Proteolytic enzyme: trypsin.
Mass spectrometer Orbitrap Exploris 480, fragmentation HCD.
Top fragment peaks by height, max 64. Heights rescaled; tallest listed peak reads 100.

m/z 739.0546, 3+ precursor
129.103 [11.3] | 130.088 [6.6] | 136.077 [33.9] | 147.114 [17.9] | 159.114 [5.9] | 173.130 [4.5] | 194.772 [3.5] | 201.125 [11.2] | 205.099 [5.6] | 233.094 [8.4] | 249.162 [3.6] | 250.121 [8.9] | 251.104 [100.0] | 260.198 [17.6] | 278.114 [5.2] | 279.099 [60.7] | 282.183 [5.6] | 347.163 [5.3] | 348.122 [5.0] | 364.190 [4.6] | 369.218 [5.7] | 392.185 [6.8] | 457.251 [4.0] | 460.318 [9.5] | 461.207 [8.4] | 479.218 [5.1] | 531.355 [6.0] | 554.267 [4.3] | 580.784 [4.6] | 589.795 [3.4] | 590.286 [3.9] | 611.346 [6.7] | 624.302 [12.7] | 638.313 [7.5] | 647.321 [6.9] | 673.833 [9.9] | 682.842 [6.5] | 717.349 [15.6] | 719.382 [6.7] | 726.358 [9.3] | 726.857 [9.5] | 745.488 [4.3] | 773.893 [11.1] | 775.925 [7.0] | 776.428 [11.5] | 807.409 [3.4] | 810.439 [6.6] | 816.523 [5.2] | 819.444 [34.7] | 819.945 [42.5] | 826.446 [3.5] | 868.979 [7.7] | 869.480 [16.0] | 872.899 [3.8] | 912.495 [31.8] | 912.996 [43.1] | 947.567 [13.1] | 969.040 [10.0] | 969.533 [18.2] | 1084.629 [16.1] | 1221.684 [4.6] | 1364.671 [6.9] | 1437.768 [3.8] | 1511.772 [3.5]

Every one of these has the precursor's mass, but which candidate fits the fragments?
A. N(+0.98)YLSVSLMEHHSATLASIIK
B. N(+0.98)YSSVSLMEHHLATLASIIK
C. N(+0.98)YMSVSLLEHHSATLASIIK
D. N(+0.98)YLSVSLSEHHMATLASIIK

Choose D, N(+0.98)YLSVSLSEHHMATLASIIK.

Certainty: fairly high
Peaks accounted for: a2 (251.104); b2 (279.099); y17²⁺ iso1 (912.996); y15²⁺ iso1 (819.945); y15²⁺ (819.444); immonium Y (136.077); y17²⁺ (912.495); y18²⁺ iso1 (969.533); y1 (147.114); y2 (260.198); y10 (1084.629); y16²⁺ iso1 (869.480); y9 (947.567); y14²⁺ iso1 (776.428); y1-H2O (129.103); internal LS (201.125); y18²⁺ (969.040); y4 (460.318); b4-H2O (461.207); y16²⁺ (868.979); y14²⁺ (775.925); b3 (392.185); y13²⁺ (719.382); y11²⁺ (611.346); y15-H2O²⁺ (810.439); y1-NH3 (130.088); y5 (531.355); y8 (816.523); b4 (479.218); a3 (364.190); y11 (1221.684); internal LS-CO (173.130); y7 (745.488); y13 (1437.768)